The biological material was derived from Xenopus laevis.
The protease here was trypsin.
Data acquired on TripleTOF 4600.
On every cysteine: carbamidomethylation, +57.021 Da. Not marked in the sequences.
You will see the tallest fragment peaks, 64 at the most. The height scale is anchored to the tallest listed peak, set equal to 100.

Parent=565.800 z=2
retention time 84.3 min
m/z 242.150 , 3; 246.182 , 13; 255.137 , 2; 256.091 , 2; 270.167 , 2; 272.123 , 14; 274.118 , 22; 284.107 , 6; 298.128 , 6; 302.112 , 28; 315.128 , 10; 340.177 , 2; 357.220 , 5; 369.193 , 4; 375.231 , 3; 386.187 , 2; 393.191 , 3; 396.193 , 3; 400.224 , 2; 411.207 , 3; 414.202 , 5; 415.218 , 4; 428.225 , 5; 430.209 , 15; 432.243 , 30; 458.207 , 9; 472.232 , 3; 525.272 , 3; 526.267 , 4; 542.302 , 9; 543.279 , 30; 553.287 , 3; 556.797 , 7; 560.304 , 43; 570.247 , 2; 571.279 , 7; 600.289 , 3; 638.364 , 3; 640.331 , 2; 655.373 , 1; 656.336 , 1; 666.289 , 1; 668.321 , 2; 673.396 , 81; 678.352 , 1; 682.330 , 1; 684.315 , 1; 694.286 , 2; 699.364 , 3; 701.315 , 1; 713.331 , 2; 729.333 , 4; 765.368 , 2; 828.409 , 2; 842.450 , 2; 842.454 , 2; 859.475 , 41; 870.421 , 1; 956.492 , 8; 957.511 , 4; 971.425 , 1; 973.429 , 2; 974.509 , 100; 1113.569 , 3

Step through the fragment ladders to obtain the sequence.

Converting the precursor at m/z 565.800 (2+) to neutral mass gives 1129.585 Da.

Reading the y ions from the C-terminus, with water plus a proton (19.018) as the start:
y2 246.182: +227.164 = a gap, perhaps K + V
y3 375.231: +129.049 = E
y4 432.243: +57.012 = G
y5 560.304: +128.061 = Q
y6 673.396: +113.092 = L/I
y7 859.475: +186.079 = W
y8 974.509: +115.034 = D
Between the last y ion and the whole peptide (MH+): 156.08 = a gap, perhaps R, or G + V

b series from the N-terminal end, starting value H+ (1.007):
b? 272.123: +271.116 = a gap, perhaps D + R
b? 458.207: +186.084 = W
b? 571.279: +113.072 = L/I

Putting the steps together: <156.08>DWLQGE<227.164>. This is not a full sequence. Mass does not tell L from I, so L stands for either.

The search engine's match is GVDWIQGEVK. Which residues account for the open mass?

156.08 Da is GV, whose residues add up to 156.090.
227.164 Da is VK, whose residues add up to 227.163.
Whole peptide: calculated 1129.577 Da, measured 1129.585.

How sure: 99%
Labelled peaks:
242.150: int IQ
246.182: y2
272.123: b3
274.118: int DW-CO
302.112: int DW
357.220: y3-H2O
375.231: y3
414.202: int QGEV
415.218: y4-NH3
430.209: a4
432.243: y4
458.207: b4
542.302: y5-H2O
543.279: y5-NH3
553.287: b5-H2O
556.797: prec-H2O^2
560.304: y5
571.279: b5
655.373: y6-H2O
673.396: y6
682.330: b6-NH3
842.450: y7-NH3
859.475: y7
956.492: y8-H2O
974.509: y8